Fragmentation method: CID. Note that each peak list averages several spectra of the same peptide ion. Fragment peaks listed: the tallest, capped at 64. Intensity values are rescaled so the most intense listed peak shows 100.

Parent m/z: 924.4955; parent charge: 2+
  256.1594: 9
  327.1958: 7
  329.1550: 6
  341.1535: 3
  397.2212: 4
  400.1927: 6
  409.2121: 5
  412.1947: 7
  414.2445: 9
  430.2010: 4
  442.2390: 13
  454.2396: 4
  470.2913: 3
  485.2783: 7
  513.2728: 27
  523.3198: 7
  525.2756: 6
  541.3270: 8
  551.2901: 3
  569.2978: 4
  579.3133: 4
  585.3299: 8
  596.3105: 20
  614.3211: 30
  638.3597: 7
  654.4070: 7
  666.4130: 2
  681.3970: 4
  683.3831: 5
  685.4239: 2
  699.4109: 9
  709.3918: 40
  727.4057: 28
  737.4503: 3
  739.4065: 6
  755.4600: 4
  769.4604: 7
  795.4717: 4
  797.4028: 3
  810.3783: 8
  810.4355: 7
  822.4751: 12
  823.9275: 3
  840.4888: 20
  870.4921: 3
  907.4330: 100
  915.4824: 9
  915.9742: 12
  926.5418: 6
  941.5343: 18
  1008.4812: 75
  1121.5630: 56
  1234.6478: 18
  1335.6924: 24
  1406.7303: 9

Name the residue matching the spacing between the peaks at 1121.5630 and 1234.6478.
They sit 113.0848 apart, and that matches leucine or isoleucine (L/I) (residue mass 113.0841).

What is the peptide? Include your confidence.
1. ALAWATLLTPAC(+57.02)AVYAR	almost certain

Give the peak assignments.
409.2121: y3; 579.3133: y5; 810.3783: y7; 907.4330: y8; 1008.4812: y9; 1121.5630: y10; 1234.6478: y11; 1335.6924: y12; 1406.7303: y13; 256.1594: b3; 442.2390: b4; 513.2728: b5; 614.3211: b6; 727.4057: b7; 840.4888: b8; 941.5343: b9; 596.3105: b6-H2O; 709.3918: b7-H2O; 822.4751: b8-H2O; 414.2445: a4; 485.2783: a5; 699.4109: a7; 915.4824: parent-H2O++; 915.9742: parent-NH3++; 329.1550: internal AWA; 430.2010: internal AWAT

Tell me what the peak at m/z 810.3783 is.
Ion: y7. m/z: 810.3783. Corresponds to the last 7 residues (ACAVYAR), charge 1+.